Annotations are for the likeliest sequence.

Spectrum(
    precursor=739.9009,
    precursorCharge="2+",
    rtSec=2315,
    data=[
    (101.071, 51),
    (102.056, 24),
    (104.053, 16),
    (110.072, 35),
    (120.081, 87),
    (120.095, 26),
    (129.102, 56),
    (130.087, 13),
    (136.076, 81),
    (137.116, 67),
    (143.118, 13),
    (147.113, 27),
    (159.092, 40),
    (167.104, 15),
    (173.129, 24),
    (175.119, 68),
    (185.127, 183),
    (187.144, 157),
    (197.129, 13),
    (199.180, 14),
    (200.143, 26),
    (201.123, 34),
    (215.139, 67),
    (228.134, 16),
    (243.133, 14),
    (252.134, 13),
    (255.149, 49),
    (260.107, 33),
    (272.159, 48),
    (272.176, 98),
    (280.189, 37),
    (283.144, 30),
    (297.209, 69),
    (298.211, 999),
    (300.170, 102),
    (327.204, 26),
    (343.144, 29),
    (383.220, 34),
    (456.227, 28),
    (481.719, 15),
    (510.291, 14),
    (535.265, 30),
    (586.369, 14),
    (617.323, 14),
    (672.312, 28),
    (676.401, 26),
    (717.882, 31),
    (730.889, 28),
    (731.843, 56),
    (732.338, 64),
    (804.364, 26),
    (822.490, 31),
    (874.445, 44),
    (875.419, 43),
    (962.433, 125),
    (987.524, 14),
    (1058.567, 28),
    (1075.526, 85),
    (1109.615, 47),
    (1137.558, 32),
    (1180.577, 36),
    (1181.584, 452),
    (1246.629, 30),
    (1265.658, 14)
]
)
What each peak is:
- imm. E, 102.056
- imm. M, 104.053
- int(IS-CO), 173.129
- y1, 185.127
- a2, 187.144
- b2-H2O, 197.129
- int(IS), 201.123
- b2, 215.139
- int(GMA), 260.107
- b3, 272.159
- y2, 298.211
- b5-H2O, 456.227
- y4, 510.291
- y5, 676.401
- precursor-H2O(2+), 730.889
- b11, 1181.584
Best candidate: TLGMAISER(+10)PDLR(+10)
Certainty: almost certain
Formula: C49[13C]12H107N11[15N]8O20S
Calculated mass: 1477.7826 Da
Mass error: +3.1 ppm
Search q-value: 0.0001
Source protein: RRP12-like protein (RRP12, Q5JTH9)
Protein positions: 646-658
Taxon: Homo sapiens
Residues the ladder does not order: T1-L2, M4-E8, P10-D11

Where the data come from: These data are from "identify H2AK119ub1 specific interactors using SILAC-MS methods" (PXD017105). The biological source of the sample is Homo sapiens. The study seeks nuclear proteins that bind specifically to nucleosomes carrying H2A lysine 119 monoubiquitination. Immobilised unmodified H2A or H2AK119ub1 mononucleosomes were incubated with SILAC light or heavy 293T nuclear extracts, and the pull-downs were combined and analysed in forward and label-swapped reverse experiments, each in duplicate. SILAC-labelled 293T nuclear extract; pull-down with biotinylated H2A or H2AK119ub1 mononucleosomes on streptavidin beads; light and heavy eluates combined, in-gel digested; nano-LC-MS/MS on Easy nLC 1000 with Q Exactive. The sample: strain: HEK293T; material: nuclear extract pull-down; extract: mononucleosome pull-down, in-gel digest; bait: H2AK119ub1 mononucleosome and unmodified H2A mononucleosome mixed. Proteins were subjected to digestion with trypsin. These are HCD spectra acquired on Q Exactive.